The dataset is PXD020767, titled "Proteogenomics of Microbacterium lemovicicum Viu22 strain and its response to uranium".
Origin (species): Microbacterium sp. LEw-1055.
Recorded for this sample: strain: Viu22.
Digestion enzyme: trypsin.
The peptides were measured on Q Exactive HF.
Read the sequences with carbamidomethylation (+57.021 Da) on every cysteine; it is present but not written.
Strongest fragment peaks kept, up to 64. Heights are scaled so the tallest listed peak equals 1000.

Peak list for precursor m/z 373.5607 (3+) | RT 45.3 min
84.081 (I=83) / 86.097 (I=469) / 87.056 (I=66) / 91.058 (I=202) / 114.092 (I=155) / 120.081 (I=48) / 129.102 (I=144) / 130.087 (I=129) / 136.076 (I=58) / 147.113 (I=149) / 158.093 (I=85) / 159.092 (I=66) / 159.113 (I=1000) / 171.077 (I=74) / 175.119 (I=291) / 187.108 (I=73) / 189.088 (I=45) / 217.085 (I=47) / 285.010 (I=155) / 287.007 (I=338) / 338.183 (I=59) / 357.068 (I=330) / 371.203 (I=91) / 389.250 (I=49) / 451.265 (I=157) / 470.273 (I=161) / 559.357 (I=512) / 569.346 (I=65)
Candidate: VRDVVVIYR
Certainty: very strong
Modifications: none
Monoisotopic mass: 1117.6608 Da
Matched intensity: 29%
Fragment assignments: Imm-L/I = 86.10 | b2-NH3++ = 120.08 | Imm-Y = 136.08 | y1-NH3 = 158.09 | y1 = 175.12 | y2 = 338.18 | b3 = 371.20 | y3 = 451.27 | b4 = 470.27 | b5 = 569.35